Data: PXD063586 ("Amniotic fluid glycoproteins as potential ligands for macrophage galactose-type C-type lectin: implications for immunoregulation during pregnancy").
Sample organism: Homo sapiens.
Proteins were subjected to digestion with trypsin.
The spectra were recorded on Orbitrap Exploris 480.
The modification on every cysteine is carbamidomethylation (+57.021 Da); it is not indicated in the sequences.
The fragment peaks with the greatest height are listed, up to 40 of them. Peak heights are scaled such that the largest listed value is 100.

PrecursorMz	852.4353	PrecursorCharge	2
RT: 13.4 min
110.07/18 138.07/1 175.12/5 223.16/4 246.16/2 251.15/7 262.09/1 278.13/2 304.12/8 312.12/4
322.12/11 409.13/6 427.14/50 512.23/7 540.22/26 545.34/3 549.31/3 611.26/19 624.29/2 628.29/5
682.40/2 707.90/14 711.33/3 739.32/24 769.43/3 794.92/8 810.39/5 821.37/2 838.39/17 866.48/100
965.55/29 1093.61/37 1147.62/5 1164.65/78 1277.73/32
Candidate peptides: unassigned
Observed mass: 1702.856 Da